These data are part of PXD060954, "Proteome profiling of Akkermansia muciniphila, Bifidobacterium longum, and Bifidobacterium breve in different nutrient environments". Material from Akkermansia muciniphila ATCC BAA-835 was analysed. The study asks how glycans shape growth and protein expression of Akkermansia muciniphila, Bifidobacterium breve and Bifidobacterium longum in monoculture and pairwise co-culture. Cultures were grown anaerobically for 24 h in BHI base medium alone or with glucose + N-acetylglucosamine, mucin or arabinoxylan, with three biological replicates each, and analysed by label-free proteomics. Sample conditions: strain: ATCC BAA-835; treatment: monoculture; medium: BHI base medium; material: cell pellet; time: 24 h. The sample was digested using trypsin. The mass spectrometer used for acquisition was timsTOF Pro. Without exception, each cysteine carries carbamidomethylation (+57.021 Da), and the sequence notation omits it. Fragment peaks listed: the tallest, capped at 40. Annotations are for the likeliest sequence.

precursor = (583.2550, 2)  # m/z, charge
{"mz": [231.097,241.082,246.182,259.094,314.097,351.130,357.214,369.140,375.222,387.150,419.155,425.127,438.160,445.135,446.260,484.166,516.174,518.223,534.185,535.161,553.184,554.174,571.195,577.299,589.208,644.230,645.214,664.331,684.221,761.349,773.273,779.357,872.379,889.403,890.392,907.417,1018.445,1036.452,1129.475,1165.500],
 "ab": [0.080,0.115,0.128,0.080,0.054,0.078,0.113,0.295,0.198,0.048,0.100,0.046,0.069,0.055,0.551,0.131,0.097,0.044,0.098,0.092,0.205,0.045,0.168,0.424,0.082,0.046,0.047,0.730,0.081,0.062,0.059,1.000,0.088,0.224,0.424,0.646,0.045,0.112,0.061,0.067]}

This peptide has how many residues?
Its length is 10 residues.

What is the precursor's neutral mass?
Result 1164.495 Da; calc: (m/z − 1.00728) × 2.

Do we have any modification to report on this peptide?
None to report.

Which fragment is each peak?
246.182 = y2, 375.222 = y3, 446.260 = y4, 577.299 = y5, 664.331 = y6, 779.357 = y7, 907.417 = y8, 1036.452 = y9, 259.094 = b2, 387.150 = b3, 589.208 = b5, 357.214 = y3-18, 761.349 = y7-18, 889.403 = y8-18, 890.392 = y8-17, 1018.445 = y9-18, 241.082 = b2-18, 369.140 = b3-18, 484.166 = b4-18, 571.195 = b5-18, 773.273 = b7-18, 231.097 = a2, 1165.500 = precursor, 419.155 = int(SMAE)

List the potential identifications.
  EEQDSMAEVK (confidence 99%)

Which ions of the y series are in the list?
y2, y3, y4, y5, y6, y7, y8 and y9.